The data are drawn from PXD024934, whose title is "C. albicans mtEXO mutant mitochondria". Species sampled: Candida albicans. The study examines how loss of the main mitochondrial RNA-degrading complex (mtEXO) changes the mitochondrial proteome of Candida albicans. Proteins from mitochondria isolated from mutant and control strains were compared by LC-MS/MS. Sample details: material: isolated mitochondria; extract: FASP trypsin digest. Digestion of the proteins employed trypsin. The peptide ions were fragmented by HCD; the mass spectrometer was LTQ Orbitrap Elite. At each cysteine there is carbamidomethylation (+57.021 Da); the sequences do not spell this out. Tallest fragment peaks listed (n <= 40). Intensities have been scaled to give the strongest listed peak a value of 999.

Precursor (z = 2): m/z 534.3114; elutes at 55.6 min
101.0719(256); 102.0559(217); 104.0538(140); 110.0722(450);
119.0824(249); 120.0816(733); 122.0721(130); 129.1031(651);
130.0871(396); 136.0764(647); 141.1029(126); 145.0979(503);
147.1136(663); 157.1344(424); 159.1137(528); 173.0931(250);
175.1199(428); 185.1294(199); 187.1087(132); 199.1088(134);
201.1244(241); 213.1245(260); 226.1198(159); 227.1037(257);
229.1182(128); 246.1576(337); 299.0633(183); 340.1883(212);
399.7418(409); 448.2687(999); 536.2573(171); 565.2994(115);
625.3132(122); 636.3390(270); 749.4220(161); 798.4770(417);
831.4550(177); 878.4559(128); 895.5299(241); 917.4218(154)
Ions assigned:
Q immonium	101.0719
E immonium	102.0559
y1-H2O	129.1031
y1-NH3	130.0871
a2	145.0979
y1	147.1136
b2	173.0931
y7²⁺	399.7418
y8²⁺	448.2687
int PPQLE	565.2994
int PPQLEA	636.3390
y7	798.4770
y8	895.5299
Proposed sequence: TAPPQLEAIK
Conf.: 90%
Modified residues: none | Chemical formula: C48H82N12O15 | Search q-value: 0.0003 | Protein's organism: Candida albicans | Precursor neutral mass: 1066.608 Da | Order not shown by the fragments: T1-A2, P4-I9